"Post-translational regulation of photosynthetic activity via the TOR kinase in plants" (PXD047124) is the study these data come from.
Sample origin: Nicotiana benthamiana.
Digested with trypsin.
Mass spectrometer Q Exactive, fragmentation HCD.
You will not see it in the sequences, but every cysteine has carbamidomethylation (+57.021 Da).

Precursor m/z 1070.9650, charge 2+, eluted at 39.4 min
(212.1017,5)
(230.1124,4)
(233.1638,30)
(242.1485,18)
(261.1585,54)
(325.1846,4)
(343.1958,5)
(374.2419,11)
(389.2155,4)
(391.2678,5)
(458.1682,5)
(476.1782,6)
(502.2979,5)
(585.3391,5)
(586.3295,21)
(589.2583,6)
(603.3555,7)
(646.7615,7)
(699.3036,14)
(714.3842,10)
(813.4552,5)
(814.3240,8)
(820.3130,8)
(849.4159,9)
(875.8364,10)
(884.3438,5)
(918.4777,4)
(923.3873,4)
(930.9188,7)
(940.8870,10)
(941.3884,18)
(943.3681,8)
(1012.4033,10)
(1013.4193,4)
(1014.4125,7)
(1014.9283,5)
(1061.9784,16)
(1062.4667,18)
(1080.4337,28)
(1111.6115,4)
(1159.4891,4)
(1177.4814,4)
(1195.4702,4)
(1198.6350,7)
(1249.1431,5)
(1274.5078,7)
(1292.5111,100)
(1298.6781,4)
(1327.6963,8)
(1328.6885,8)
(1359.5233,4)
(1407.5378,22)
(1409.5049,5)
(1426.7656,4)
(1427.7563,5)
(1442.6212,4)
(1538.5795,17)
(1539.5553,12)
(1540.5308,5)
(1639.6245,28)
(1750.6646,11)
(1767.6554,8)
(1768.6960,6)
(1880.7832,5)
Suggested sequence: LFIQTMDPDHEDRFDFD
ID confidence: 0.99
Modified residues: none | Formula: C95H133N23O32S | Calculated monoisotopic mass: 2139.9208 Da | Matched intensity: 78% | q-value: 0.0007 | Observed mass: 2139.915 Da | Peptide ends: one end was not made by the enzyme | Residues whose order the peaks leave open: R13-D15, F16-D17
Ion assignments: y5 = 699.3036 | y6 = 814.3240 | y7 = 943.3681 | y8 = 1080.4337 | y9 = 1195.4702 | y10 = 1292.5111 | y10++ = 646.7615 | y11 = 1407.5378 | y12 = 1538.5795 | y13 = 1639.6245 | y13++ = 820.3130 | y14++ = 884.3438 | y15 = 1880.7832 | y15++ = 940.8870 | y16++ = 1014.4125 | b2 = 261.1585 | b3 = 374.2419 | b4 = 502.2979 | b5 = 603.3555 | b7 = 849.4159 | b12 = 1442.6212 | b15++ = 930.9188 | y10-H2O = 1274.5078 | y14-NH3 = 1750.6646 | y14-NH3++ = 875.8364 | b5-H2O = 585.3391 | b5-NH3 = 586.3295 | a2 = 233.1638 | prec-H2O++ = 1061.9784 | prec-NH3++ = 1062.4667 | internal-QT-H2O = 212.1017 | internal-QT = 230.1124 | internal-IQ = 242.1485 | internal-IQT-H2O = 325.1846 | internal-IQT = 343.1958 | internal-FIQ = 389.2155 | internal-QTMD = 476.1782 | y15++ M+1 = 941.3884